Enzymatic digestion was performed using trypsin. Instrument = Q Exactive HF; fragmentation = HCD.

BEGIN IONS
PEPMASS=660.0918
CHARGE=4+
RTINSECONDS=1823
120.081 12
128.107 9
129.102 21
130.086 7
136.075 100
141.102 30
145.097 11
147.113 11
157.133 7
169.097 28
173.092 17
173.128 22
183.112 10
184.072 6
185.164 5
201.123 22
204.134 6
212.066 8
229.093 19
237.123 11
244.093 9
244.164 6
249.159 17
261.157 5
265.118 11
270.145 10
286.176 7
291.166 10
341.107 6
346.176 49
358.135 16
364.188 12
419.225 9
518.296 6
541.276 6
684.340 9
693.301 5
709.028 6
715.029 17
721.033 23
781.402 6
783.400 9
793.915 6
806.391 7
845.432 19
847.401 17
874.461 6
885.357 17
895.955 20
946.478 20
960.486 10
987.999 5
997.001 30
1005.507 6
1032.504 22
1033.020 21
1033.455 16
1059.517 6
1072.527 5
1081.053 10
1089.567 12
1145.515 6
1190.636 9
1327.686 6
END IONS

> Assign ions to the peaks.
147.113 = y1 +K | 204.134 = y2 +G | 291.166 = y3 +S | 419.225 = y4 +Q | 518.296 = y5 +V | 874.461 = y8 +ENL | 1190.636 = y11 +TSK | 1327.686 = y12 +H | 781.402 = y14++ +YA | 845.432 = y16++ +GA | 895.955 = y17++ +T | 946.478 = y18++ +T | 997.001 = y19++ +T | 1081.053 = y21++ +PA | 721.033 = y21+++ | 201.123 = b2 +VT | 364.188 = b3 +Y | 129.102 = y1-H2O | 130.086 = y1-NH3 | 987.999 = y19-H2O++ | 1072.527 = y21-NH3++ | 183.112 = b2-H2O | 346.176 = b3-H2O | 173.128 = a2 | 141.102 = int PA-CO | 145.097 = int AT-CO | 169.097 = int PA | 173.092 = int AT | 237.123 = int TY-CO | 244.093 = int EN | 265.118 = int TY | 270.145 = int PAT | 136.075 = Imm-Y

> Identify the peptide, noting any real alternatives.
VTYLPATTTGAYAHTSKENLVQSGK (confident, 99%)

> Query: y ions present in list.
y1, y2, y3, y4, y5, y8, y11, y12, y14, y16, y17, y18, y19 and y21.

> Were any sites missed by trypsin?
1 left uncut: after K17.

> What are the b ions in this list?
b2 and b3.